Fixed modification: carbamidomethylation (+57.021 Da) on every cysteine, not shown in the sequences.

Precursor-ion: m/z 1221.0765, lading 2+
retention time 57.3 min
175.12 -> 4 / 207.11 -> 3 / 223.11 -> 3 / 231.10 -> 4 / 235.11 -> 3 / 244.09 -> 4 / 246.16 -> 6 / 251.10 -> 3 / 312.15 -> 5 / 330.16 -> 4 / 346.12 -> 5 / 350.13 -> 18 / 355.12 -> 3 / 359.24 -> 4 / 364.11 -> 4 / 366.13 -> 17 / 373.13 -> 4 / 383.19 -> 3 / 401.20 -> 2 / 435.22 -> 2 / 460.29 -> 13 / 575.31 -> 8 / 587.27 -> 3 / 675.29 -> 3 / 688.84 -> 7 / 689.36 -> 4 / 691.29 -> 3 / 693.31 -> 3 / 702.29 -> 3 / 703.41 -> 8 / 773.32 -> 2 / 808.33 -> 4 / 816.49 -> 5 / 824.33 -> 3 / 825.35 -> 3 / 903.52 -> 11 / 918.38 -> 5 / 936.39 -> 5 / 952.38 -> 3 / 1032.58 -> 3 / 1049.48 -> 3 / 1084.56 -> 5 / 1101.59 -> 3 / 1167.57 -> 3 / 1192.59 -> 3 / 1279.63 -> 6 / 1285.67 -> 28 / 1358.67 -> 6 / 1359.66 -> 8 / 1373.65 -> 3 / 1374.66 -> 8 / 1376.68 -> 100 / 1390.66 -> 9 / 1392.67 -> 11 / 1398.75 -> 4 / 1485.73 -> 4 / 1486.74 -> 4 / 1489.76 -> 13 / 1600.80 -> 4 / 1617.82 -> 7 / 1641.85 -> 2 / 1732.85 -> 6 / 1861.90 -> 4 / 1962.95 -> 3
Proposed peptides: unassigned
Observed mass: 2440.138 Da

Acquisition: Source species: Homo sapiens. Sample details: strain: A549; material: cells; extract: PGAM1 immunoprecipitate, in-gel digest. Peptides were generated by digestion with trypsin. The measurements used Q Exactive HF as the mass spectrometer and HCD for fragmentation.